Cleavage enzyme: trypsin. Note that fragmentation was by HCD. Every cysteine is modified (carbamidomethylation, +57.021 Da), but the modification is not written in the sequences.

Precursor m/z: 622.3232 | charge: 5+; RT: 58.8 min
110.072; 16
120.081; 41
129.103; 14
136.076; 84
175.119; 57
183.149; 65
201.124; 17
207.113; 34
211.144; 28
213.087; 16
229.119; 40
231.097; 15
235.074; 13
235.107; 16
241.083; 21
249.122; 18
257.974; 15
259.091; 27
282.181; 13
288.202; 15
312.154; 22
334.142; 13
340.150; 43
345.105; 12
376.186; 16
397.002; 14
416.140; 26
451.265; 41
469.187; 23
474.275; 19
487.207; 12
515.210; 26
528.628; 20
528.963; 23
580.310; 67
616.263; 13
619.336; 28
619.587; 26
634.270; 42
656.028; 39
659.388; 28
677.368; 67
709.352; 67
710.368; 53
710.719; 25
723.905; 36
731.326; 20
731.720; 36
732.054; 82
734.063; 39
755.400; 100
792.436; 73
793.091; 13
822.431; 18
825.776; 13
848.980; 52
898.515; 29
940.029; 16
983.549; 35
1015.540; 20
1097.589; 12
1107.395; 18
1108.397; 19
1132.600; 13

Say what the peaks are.
- imm(H), 110.072
- imm(F), 120.081
- imm(Y), 136.076
- y1, 175.119
- internal-PI-CO, 183.149
- internal-EV-CO, 201.124
- internal-AY-CO, 207.113
- internal-PI, 211.144
- internal-EV, 229.119
- a2, 231.097
- internal-SM[Oxidation], 235.074
- internal-AY, 235.107
- b2-H2O, 241.083
- b2, 259.091
- internal-PIA, 282.181
- y2, 288.202
- internal-SM[Oxidation]V, 334.142
- b3-H2O, 340.150
- internal-VEF, 376.186
- b4-H2O, 469.187
- y7++, 474.275
- b4, 487.207
- y12+++, 528.628
- y12+++ 13C, 528.963
- b5-H2O, 616.263
- b5, 634.270
- y10++, 659.388
- y16+++, 677.368
- y11++, 723.905
- b6, 731.326
- y17+++, 731.720
- y17+++ 13C, 732.054
- y18+++, 755.400
- y12++, 792.436
- y19+++, 793.091
- y13++, 848.980
- y14++, 898.515
- y16-CH4SO++, 983.549
- y16++, 1015.540
- y18++, 1132.600

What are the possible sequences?
EEVEFPIAYSM[Oxidation]VIHEKIENFERLLR (99%)

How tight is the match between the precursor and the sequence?
The deviation from the calculated m/z of 622.3232 is 0.0 ppm.

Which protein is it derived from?
Beta-1,3-galactosyl-O-glycosyl-glycoprotein beta-1,6-N-acetylglucosaminyltransferase 3 (GCNT3, O95395), residues 127 to 151.

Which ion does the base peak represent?
Assignment for m/z 755.400: y18+++, i.e. the last 18 residues (AYSMVIHEKIENFERLLR), charge 3+.

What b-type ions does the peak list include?
b2, b4, b5 and b6.